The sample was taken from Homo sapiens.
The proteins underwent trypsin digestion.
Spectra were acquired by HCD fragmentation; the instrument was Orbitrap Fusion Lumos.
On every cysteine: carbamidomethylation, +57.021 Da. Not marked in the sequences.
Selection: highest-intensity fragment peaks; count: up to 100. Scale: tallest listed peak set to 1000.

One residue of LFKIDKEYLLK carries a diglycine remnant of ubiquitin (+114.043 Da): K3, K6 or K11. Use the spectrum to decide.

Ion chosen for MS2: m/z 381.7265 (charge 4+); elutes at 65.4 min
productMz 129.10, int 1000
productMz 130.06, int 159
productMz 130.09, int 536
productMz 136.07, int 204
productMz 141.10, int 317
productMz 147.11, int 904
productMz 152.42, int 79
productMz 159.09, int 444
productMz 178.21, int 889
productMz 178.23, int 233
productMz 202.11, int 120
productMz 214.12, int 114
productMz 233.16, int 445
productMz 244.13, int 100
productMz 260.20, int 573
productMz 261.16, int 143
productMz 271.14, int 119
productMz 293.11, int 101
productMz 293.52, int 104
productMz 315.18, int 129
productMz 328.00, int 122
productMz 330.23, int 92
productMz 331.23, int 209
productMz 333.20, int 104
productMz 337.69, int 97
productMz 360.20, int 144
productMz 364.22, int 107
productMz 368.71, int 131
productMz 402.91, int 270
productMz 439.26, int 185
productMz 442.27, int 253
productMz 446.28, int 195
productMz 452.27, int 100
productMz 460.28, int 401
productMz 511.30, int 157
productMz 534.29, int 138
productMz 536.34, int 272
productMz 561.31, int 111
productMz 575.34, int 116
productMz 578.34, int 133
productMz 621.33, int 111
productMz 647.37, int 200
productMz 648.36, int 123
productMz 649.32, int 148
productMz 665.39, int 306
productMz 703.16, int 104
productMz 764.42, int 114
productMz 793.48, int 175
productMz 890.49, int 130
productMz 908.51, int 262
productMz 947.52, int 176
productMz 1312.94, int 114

The modification is assigned to K3: LFK(+114.04)IDKEYLLK. Ion evidence (y8^2 at 511.30, y6 at 793.48 and y7 at 908.51) fits K3, not K6. K3 accounts for y1 at 147.11, y2 at 260.20 and y5 at 665.39, which K11 cannot do.

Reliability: confident
Peaks accounted for:
* 147.11 = y1
* 260.20 = y2
* 536.34 = y4
* 665.39 = y5
* 333.20 = y5^2
* 793.48 = y6
* 908.51 = y7
* 511.30 = y8^2
* 261.16 = b2
* 129.10 = y1-18
* 130.09 = y1-17
* 648.36 = y5-17
* 890.49 = y7-18
* 233.16 = a2
* 534.29 = int KEYL
* 136.07 = imm Y